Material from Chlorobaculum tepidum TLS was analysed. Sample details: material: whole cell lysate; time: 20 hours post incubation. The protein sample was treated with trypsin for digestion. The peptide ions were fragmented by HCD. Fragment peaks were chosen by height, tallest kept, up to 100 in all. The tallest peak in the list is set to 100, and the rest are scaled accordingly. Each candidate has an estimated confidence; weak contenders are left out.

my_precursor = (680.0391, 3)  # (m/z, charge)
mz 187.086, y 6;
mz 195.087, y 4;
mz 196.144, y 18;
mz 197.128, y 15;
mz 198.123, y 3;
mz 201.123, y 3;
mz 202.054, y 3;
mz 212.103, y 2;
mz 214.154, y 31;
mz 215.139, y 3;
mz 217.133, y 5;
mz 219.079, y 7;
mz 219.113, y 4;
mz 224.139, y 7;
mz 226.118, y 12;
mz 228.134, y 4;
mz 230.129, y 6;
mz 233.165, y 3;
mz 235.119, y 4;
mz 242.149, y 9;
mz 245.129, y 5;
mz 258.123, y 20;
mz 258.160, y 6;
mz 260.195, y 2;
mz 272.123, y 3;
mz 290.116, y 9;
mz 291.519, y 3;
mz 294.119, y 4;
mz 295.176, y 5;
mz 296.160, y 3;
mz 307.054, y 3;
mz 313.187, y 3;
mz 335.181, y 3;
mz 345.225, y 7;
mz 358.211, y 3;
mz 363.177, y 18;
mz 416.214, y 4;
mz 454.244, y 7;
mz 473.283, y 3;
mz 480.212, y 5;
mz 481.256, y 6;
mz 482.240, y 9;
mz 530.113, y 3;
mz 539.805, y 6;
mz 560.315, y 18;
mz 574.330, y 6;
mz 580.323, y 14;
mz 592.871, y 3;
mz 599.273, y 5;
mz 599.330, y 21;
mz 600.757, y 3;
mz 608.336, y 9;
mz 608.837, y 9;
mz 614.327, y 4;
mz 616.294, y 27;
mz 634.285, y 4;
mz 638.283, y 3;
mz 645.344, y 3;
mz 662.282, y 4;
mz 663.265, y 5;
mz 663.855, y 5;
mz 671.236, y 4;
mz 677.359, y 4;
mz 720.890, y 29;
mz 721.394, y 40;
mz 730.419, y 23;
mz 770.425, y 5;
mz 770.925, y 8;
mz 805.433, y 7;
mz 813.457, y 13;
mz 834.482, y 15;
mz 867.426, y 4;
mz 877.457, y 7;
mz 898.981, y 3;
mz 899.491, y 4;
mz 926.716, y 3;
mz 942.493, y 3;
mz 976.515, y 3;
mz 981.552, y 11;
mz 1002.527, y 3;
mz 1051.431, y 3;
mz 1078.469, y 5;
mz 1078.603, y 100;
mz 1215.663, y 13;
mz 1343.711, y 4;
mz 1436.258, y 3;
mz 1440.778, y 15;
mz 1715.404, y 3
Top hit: QIAWVPQHPFLFNATIR (99%)
PTMs: none
Molecular formula: C98H144N26O22
Precursor error: +0.3 ppm
Bonds covered: 11 of 16
Source protein: ABC transporter, ATP-binding protein CydD (cydD, Q8KBG6)
Location: 414-430
Organism: Chlorobaculum tepidum
Neutral mass: 2037.095 Da
Order not shown by the fragments: Q1-I2, N13-R17
Ion assignments:
574.330,y5
721.394,y6
834.482,y7
981.552,y8
1078.603,y9
539.805,y9(2+)
1215.663,y10
608.336,y10(2+)
1343.711,y11
1440.778,y12
720.890,y12(2+)
770.425,y13(2+)
898.981,y15(2+)
242.149,b2
313.187,b3
599.330,y10-18(2+)
663.855,y11-17(2+)
224.139,b2-18
295.176,b3-18
296.160,b3-17
481.256,b4-18
482.240,b4-17
580.323,b5-18
805.433,b7-18
942.493,b8-18
214.154,a2
197.128,int. VP
198.123,int. PQ-28
215.139,int. TI
217.133,int. PF-28
226.118,int. PQ
230.129,int. AW-28
235.119,int. HP
245.129,int. PF
258.123,int. AW
358.211,int. PFL
363.177,int. PQH
454.244,int. AWVP
608.837,y10(2+) 13C
770.925,y13(2+) 13C